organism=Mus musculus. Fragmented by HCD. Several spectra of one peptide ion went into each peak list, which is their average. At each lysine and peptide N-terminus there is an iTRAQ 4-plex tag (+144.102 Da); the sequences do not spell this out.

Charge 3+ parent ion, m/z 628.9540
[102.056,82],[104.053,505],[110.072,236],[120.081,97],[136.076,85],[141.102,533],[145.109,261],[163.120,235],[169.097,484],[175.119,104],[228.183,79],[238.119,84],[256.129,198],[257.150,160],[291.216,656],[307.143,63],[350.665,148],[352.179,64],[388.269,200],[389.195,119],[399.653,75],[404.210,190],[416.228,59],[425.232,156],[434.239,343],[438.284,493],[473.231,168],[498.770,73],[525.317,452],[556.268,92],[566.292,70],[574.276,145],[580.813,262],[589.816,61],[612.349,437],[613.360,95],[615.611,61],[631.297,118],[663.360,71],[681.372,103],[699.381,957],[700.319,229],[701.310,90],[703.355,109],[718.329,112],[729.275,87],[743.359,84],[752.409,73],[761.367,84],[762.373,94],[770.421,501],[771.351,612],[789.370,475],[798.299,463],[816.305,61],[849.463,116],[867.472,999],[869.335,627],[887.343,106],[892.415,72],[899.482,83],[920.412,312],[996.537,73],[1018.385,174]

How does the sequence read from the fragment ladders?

Given a precursor m/z of 628.9540 and a charge of 3+, the neutral mass equals 1883.840 Da.

With water plus a proton (19.018) as the starting point, the y ladder from the C-terminus reads:
y1 291.216: +272.198 = K(+144.10)
y2 438.284: +147.068 = F
y3 525.317: +87.033 = S
y4 612.349: +87.032 = S
y5 699.381: +87.032 = S
y6 770.421: +71.040 = A
y7 867.472: +97.051 = P
The whole peptide (MH+) lies 1017.38 above the last y ion, matching residues not identified by this step

Stepping through the b ions from the N-terminus, beginning from a proton (1.007):
b2 404.210: +403.203 = a gap that may be C + R, or M + Q, after taking off the terminal +144.10 (this step gives no order)
b? 729.275: +325.065 = residues not identified by this step
b? 816.305: +87.030 = S
b? 887.343: +71.038 = A
b? 1018.385: +131.042 = M

That gives <gap 403.203><gap 325.065>SAMPASSSFK; these steps do not settle the rest.

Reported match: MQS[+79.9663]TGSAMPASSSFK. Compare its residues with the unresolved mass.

Gap 403.203 -> [+144.1021]-MQ (403.201)
Gap 325.065 -> S[+79.9663]TG (325.068)
Whole peptide: calculated 1883.840 Da, measured 1883.840.

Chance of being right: 0.90
Lower-ranked matches: MQST[+79.9663]GSAMPASSSFK - 0.10
Ions assigned, assuming the first: 867.472: y7, 699.381: y5, 291.216: y1, 869.335: b7-H2O, 141.102: internal PA-CO, 104.053: imm M, 770.421: y6, 438.284: y2, 169.097: internal PA, 789.370: b7-H3PO4, 798.299: b6-H2O, 525.317: y3, 612.349: y4, 434.239: y7(2+), 920.412: b8-H3PO4, 145.109: whole tag, 256.129: internal PAS, 404.210: b2, 1018.385: b8, 473.231: b3-H3PO4, 425.232: y7-H2O(2+), 574.276: b4-H3PO4, 631.297: b5-H3PO4, 849.463: y7-H2O, 718.329: b6-H3PO4, 887.343: b7, 681.372: y5-H2O, 120.081: imm F, 613.360: y4 isotope, 729.275: b5, 238.119: internal PAS-H2O, 752.409: y6-H2O, 816.305: b6